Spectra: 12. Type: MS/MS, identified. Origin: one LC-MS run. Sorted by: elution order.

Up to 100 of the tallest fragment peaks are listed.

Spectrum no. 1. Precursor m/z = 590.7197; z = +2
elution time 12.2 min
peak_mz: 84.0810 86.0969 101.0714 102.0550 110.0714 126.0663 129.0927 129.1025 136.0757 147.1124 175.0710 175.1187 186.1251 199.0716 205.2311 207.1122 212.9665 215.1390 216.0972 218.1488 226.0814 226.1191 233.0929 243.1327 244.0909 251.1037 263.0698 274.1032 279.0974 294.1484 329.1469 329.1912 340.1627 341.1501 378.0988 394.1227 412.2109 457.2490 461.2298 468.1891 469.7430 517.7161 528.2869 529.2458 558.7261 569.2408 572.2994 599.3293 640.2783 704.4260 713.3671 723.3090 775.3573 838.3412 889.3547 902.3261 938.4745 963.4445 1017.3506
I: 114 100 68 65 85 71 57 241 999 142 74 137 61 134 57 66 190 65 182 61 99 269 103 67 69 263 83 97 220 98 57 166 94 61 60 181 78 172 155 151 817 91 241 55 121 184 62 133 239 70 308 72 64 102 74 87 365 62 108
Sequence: YDDM(ox)ATC(pam)M(ox)K (high, 99%)
Order taken from the database: none
Peaks accounted for:
m/z 84.0810: immonium K-NH3
m/z 129.1025: y1-H2O
m/z 136.0757: immonium Y
m/z 147.1124: y1
m/z 251.1037: a2
m/z 279.0974: b2
m/z 294.1484: y2
m/z 394.1227: b3
m/z 468.1891: y3
m/z 569.2408: y4
m/z 640.2783: y5
m/z 723.3090: y6-CH4SO
m/z 838.3412: y7-CH4SO
m/z 902.3261: y7
m/z 1017.3506: y8
Probably mixed in: NEPQNAAGAPGR, charge 2, m/z 591.29; its peaks: y1 175.1187, b2 244.0909, y3 329.1912, y5 457.2490, y6 528.2869, y8 713.3671, y10 938.4745

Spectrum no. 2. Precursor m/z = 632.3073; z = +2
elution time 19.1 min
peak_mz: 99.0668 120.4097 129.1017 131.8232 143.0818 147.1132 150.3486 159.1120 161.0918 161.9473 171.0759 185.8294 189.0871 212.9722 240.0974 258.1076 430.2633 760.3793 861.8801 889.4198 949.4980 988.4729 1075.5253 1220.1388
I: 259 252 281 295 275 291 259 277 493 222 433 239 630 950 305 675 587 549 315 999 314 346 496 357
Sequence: STSVESDQPSVK (fairly high, 90%)
Order taken from the database: S1-T2, S3-V4, S6-Q8, P9-V11
Peaks accounted for:
m/z 129.1017: y1-H2O
m/z 147.1132: y1
m/z 161.0918: a2
m/z 171.0759: b2-H2O
m/z 189.0871: b2
m/z 258.1076: b3-H2O
m/z 430.2633: y4
m/z 760.3793: y7
m/z 889.4198: y8
m/z 1075.5253: y10

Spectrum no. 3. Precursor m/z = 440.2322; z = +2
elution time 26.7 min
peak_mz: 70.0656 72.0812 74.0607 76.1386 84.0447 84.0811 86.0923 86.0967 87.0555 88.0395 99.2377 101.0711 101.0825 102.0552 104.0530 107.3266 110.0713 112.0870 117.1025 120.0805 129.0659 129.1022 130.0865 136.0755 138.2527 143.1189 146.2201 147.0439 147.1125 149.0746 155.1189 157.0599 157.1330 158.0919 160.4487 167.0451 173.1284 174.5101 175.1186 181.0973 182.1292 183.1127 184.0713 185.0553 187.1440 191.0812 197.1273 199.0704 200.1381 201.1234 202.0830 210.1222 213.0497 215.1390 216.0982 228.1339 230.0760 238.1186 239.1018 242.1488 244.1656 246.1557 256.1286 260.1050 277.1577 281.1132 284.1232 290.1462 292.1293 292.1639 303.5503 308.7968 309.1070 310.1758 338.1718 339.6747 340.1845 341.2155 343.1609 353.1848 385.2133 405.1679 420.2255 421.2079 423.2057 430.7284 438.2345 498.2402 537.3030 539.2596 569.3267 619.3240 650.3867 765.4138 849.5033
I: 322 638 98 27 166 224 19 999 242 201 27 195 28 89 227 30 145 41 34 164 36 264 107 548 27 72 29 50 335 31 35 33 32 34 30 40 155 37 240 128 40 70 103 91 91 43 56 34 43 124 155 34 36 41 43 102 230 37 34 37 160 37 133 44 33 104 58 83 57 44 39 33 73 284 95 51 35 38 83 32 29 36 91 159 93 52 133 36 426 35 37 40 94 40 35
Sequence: NDIVQYK (high, 99%)
Order taken from the database: none
Peaks accounted for:
m/z 72.0812: immonium V
m/z 84.0447: immonium Q-NH3
m/z 84.0811: immonium K-NH3
m/z 86.0967: immonium L/I
m/z 87.0555: a1
m/z 88.0395: immonium D
m/z 101.0711: immonium Q
m/z 129.1022: y1-H2O
m/z 130.0865: y1-NH3
m/z 136.0755: immonium Y
m/z 147.1125: y1
m/z 200.1381: int. VQ-CO
m/z 202.0830: a2
m/z 213.0497: b2-NH3
m/z 228.1339: int. VQ
m/z 230.0760: b2
m/z 292.1293: int. QY
m/z 292.1639: y2-H2O
m/z 310.1758: y2
m/z 341.2155: int. IVQ
m/z 343.1609: b3
m/z 420.2255: y3-H2O
m/z 421.2079: y3-NH3
m/z 438.2345: y3
m/z 537.3030: y4
m/z 650.3867: y5
m/z 765.4138: y6

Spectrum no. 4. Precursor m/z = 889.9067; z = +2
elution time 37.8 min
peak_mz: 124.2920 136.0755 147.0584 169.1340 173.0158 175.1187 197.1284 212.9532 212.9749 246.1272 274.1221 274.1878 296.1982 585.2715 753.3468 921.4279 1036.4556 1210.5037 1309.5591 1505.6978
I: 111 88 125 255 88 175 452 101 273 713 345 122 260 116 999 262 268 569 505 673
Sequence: C(pam)VPVVC(pam)DSSQESEVR (high, 99%)
Order taken from the database: C1-V2, P3-V4, S8-E13
Peaks accounted for:
m/z 147.0584: a1
m/z 169.1340: int. VP-CO
m/z 175.1187: y1
m/z 197.1284: int. VP
m/z 246.1272: a2
m/z 274.1221: b2
m/z 274.1878: y2
m/z 296.1982: int. VPV
m/z 585.2715: int. PVVC(pam)D
m/z 753.3468: y13(2+)
m/z 921.4279: y8
m/z 1036.4556: y9
m/z 1210.5037: y10
m/z 1309.5591: y11
m/z 1505.6978: y13

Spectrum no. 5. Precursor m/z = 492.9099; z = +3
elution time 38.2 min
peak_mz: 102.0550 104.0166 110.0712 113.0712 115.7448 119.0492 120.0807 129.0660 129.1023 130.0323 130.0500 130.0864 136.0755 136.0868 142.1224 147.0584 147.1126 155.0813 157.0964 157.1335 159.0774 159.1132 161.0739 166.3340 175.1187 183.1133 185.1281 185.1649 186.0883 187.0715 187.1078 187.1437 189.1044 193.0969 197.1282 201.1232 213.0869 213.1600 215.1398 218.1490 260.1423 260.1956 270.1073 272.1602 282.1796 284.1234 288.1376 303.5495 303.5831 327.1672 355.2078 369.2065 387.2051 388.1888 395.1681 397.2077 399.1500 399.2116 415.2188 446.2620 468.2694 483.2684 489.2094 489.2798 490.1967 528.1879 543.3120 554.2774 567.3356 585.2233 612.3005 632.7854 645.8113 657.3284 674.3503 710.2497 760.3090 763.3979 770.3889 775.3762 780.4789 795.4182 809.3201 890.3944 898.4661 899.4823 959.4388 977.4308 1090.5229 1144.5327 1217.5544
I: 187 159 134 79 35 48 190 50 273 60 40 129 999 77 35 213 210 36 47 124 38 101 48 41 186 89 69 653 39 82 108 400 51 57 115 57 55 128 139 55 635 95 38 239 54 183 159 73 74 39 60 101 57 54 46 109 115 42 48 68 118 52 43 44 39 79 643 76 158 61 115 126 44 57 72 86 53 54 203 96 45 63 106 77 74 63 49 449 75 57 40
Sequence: LVC(pam)ISDYEQHAK (high, 99%)
Order taken from the database: L1-V2
Peaks accounted for:
m/z 102.0550: immonium E
m/z 110.0712: immonium H
m/z 129.1023: y1-H2O
m/z 130.0864: y1-NH3
m/z 136.0755: immonium Y
m/z 147.1126: y1
m/z 185.1649: a2
m/z 201.1232: y2-NH3
m/z 213.1600: b2
m/z 218.1490: y2
m/z 355.2078: y3
m/z 387.2051: b3
m/z 388.1888: y6(2+)
m/z 395.1681: int. EQH
m/z 483.2684: y4
m/z 490.1967: int. C(pam)ISD
m/z 612.3005: y5
m/z 632.7854: y10(2+)
m/z 775.3762: y6
m/z 890.3944: y7
m/z 977.4308: y8
m/z 1090.5229: y9

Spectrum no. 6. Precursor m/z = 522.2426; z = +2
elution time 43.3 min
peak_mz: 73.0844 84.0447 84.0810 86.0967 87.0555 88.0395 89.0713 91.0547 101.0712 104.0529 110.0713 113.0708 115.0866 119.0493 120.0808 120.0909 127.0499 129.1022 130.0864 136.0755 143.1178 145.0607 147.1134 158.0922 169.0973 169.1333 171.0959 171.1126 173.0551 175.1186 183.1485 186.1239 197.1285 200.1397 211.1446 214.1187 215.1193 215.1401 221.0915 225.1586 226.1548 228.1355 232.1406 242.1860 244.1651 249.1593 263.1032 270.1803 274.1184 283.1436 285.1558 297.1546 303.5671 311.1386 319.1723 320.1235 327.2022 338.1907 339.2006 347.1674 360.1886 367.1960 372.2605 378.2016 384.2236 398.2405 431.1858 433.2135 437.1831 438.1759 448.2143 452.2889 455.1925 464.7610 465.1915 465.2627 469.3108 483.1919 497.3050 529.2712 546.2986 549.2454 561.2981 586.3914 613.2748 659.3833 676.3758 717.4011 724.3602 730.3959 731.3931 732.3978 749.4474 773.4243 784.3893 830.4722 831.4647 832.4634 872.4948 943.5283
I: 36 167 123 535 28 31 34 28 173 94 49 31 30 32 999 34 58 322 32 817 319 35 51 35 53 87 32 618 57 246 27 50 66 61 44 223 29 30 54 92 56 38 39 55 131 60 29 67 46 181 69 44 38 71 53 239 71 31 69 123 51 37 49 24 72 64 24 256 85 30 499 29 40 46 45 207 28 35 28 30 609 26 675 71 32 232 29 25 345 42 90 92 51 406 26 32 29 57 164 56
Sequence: GDFYITGDR (high, 99%)
Order taken from the database: G1-D2, G7-D8
Peaks accounted for:
m/z 86.0967: immonium L/I
m/z 88.0395: immonium D
m/z 120.0808: immonium F
m/z 136.0755: immonium Y
m/z 145.0607: a2
m/z 158.0922: y1-NH3
m/z 173.0551: b2
m/z 175.1186: y1
m/z 320.1235: b3
m/z 347.1674: y3
m/z 360.1886: int. YIT-H2O
m/z 378.2016: int. YIT
m/z 431.1858: y4-NH3
m/z 448.2143: y4
m/z 455.1925: a4
m/z 483.1919: b4
m/z 561.2981: y5
m/z 724.3602: y6

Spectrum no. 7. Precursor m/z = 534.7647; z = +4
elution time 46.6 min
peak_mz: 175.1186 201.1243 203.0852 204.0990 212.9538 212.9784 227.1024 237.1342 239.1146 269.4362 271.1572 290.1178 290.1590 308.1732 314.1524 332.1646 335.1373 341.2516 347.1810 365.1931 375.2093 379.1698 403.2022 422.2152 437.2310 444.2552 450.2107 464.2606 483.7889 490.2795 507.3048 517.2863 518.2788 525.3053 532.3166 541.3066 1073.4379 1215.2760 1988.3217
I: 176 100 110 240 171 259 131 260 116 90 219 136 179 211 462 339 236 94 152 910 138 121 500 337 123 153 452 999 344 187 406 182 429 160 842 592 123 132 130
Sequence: WLHC(pam)MTDDPPTVKPPTAR (fairly high, 90%)
Order taken from the database: W1-H3, C4-D8, P10-K13, P15-A17
Peaks accounted for:
m/z 175.1186: y1
m/z 271.1572: y5(2+)
m/z 437.2310: b3
m/z 444.2552: y4
m/z 483.7889: y9(2+)
m/z 532.3166: y10(2+)
m/z 541.3066: y5

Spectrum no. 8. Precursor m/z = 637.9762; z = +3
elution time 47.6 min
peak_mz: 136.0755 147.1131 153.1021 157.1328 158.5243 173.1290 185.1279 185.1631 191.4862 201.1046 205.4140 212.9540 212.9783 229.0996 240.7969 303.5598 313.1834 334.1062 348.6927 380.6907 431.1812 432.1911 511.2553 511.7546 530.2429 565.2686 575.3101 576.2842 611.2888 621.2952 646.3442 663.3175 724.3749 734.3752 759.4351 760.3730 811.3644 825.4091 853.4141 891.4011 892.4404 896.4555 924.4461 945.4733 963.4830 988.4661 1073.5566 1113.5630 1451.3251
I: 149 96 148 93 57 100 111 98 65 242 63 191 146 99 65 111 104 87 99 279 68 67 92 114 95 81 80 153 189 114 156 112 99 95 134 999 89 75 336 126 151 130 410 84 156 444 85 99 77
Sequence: GGRPNELEAPMPSWQSR (high, 99%)
Order taken from the database: G1-E6, W14-R17
Peaks accounted for:
m/z 201.1046: int. PM-CO
m/z 229.0996: int. PM
m/z 380.6907: y6(2+)
m/z 511.2553: b10(2+)
m/z 511.7546: b10(2+) M+1
m/z 576.2842: y4
m/z 611.2888: b6
m/z 663.3175: y5
m/z 724.3749: b7
m/z 760.3730: y6
m/z 853.4141: b8
m/z 891.4011: y7
m/z 896.4555: a9
m/z 924.4461: b9
m/z 988.4661: y8

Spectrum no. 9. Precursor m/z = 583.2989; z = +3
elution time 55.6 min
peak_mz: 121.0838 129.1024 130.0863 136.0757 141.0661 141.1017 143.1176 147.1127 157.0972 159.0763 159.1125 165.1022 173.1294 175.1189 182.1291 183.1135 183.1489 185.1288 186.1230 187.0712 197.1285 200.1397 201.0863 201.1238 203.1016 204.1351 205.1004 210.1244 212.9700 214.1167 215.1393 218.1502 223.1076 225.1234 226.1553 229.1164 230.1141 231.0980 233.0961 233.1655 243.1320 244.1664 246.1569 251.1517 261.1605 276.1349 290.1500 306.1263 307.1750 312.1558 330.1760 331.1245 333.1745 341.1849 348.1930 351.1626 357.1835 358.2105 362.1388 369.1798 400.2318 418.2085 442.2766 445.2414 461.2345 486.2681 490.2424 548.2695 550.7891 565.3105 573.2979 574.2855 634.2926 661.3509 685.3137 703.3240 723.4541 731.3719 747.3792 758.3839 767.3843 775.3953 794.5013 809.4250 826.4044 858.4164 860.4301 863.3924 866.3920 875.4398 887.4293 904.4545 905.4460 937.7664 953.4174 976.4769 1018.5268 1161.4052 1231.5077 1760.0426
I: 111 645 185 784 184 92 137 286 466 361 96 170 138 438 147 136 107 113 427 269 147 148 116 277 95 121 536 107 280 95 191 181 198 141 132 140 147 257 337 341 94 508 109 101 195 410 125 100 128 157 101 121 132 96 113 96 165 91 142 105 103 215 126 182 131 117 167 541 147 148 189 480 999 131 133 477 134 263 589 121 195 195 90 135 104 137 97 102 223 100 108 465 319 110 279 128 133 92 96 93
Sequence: TMLKQEIENLSQDAK (high, 99%)
Order taken from the database: T1-M2, L3-E6, I7-E8
Peaks accounted for:
m/z 129.1024: y1-H2O
m/z 130.0863: y1-NH3
m/z 147.1127: y1
m/z 200.1397: y2-H2O
m/z 201.1238: y2-NH3
m/z 205.1004: a2
m/z 218.1502: y2
m/z 233.0961: b2
m/z 333.1745: y3
m/z 357.1835: b6-H2O(2+)
m/z 461.2345: y4
m/z 548.2695: y5
m/z 661.3509: y6
m/z 731.3719: b6
m/z 775.3953: y7

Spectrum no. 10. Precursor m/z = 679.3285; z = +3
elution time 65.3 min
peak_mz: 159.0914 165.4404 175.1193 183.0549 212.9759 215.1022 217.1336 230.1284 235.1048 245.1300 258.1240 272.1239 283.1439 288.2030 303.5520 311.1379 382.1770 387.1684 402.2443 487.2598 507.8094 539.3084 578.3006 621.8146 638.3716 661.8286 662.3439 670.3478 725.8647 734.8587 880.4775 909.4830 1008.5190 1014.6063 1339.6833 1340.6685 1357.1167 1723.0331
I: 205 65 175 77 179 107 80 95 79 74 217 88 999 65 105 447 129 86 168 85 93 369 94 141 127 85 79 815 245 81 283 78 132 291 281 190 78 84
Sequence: YFAWEPSFQNQVHNLR (high, 99%)
Order taken from the database: Y1-F2, N10-Q11
Peaks accounted for:
m/z 159.0914: immonium W
m/z 175.1193: y1
m/z 230.1284: int. AW-CO
m/z 235.1048: int. SF
m/z 258.1240: int. AW
m/z 283.1439: a2
m/z 288.2030: y2
m/z 311.1379: b2
m/z 382.1770: b3
m/z 387.1684: int. AWE
m/z 402.2443: y3
m/z 539.3084: y4
m/z 578.3006: y9(2+)
m/z 621.8146: y10(2+)
m/z 638.3716: y5
m/z 661.8286: y11-NH3(2+)
m/z 670.3478: y11(2+)
m/z 725.8647: y12-H2O(2+)
m/z 734.8587: y12(2+)
m/z 880.4775: y7
m/z 1008.5190: y8
m/z 1339.6833: y11

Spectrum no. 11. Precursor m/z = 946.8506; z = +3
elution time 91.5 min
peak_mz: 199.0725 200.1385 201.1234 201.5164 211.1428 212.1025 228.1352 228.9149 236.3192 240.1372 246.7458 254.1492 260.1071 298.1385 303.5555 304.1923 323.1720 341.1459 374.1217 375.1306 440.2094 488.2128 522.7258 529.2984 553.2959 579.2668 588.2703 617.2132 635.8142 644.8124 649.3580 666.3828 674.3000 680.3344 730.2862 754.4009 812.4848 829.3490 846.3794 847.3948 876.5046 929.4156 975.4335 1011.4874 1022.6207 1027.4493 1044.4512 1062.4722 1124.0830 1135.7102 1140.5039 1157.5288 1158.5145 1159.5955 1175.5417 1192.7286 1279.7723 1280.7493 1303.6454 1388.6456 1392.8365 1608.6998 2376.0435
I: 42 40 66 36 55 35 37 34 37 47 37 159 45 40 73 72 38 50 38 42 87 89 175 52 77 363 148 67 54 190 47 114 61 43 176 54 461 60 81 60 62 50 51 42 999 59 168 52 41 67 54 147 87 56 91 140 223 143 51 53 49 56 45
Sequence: QMMENLVESILASLSGLPIPNEVLLK (fairly high, 90%)
Order taken from the database: Q1-M2, M3-V7, L11-S13, P18-I19, P20-K26
Peaks accounted for:
m/z 200.1385: int. NL-CO
m/z 201.1234: int. SI
m/z 211.1428: int. LP
m/z 212.1025: int. PN
m/z 228.1352: int. NL
m/z 260.1071: b2
m/z 341.1459: int. PNE
m/z 374.1217: b3-NH3
m/z 375.1306: int. MEN
m/z 553.2959: int. PNEVL
m/z 617.2132: b5-NH3
m/z 666.3828: int. PNEVLL
m/z 730.2862: b6-NH3
m/z 812.4848: y7
m/z 829.3490: b7-NH3
m/z 846.3794: b7
m/z 975.4335: b8
m/z 1022.6207: y9
m/z 1044.4512: b9-H2O
m/z 1062.4722: b9
m/z 1135.7102: y10
m/z 1157.5288: b10-H2O
m/z 1158.5145: b10-NH3
m/z 1175.5417: b10
m/z 1192.7286: y11
m/z 1279.7723: y12
m/z 1392.8365: y13

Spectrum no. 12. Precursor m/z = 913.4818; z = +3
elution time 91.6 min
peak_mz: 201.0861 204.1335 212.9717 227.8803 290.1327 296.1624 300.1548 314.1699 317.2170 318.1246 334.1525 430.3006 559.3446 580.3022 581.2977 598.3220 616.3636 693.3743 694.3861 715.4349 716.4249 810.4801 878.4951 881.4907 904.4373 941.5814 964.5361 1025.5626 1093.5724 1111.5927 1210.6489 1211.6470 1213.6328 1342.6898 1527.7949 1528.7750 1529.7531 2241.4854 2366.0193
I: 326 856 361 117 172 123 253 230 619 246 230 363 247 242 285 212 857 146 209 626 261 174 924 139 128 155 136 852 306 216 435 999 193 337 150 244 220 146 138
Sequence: EALLNGLVATEVWMWFYVGEIIGK (high, 99%)
Order taken from the database: E1-A2, L4-G6, L7-V8, A9-E11, G23-K24
Peaks accounted for:
m/z 201.0861: b2
m/z 204.1335: y2
m/z 290.1327: int. WM-CO
m/z 296.1624: b3-H2O
m/z 300.1548: int. GEI
m/z 314.1699: b3
m/z 317.2170: y3
m/z 318.1246: int. WM
m/z 334.1525: int. WF
m/z 430.3006: y4
m/z 559.3446: y5
m/z 580.3022: b6-H2O
m/z 581.2977: b6-NH3
m/z 598.3220: b6
m/z 616.3636: y6
m/z 694.3861: b7-NH3
m/z 715.4349: y7
m/z 810.4801: b8
m/z 878.4951: y8
m/z 964.5361: b10-H2O
m/z 1025.5626: y9
m/z 1093.5724: b11-H2O
m/z 1111.5927: b11
m/z 1210.6489: b12
m/z 1211.6470: y10
m/z 1342.6898: y11
m/z 1527.7949: b14
m/z 1528.7750: y12

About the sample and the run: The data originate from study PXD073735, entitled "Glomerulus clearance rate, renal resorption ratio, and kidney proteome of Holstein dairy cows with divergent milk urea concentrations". The sample was prepared from Bos taurus. Experimental condition: strain: German Holstein; material: kidney cortex and medulla; medium: total mixed ration, 15% crude protein. The digestion used trypsin. Data acquired on Q Exactive HF.